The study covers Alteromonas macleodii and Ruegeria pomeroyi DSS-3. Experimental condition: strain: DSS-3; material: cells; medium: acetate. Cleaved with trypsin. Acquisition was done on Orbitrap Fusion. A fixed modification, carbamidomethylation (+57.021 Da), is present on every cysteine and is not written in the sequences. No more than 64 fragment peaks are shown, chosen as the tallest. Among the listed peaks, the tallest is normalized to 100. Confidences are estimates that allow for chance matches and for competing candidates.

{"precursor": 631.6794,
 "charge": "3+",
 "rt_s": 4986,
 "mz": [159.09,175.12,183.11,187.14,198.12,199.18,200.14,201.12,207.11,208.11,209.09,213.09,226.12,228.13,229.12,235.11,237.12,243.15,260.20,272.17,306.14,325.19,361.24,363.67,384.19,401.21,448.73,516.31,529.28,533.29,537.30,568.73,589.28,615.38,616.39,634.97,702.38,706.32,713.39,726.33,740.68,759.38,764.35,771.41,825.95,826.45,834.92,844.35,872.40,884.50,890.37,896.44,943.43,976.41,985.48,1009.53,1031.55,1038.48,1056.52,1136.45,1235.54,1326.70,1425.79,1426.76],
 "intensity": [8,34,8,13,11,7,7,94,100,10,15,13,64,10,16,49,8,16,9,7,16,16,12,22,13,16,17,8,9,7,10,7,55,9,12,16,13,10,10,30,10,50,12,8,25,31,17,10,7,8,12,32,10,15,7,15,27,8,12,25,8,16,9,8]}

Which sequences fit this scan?
  KNPQVGFILHGPEDTLK - 0.99

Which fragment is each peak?
260.20	y2 +LK
361.24	y3 +T
759.38	y7
896.44	y8 +H
448.73	y8++
1009.53	y9 +L
1326.70	y12 +GFI
1425.79	y13 +V
713.39	y13++
825.95	y15++ +PQ
243.15	b2 +KN
771.41	b7
884.50	b8 +I
226.12	b2-NH3
325.19	internal-PQV
529.28	internal-PQVGF
826.45	y15++ isotope
Probably co-isolated: AYAAMDSRPDVLVCSYHGMPER, 4+, precursor 632.04. Ions: y1 175.12, b2 235.11, b3 306.14, y3 401.21, y5 589.28, y6 726.33, y9 1136.45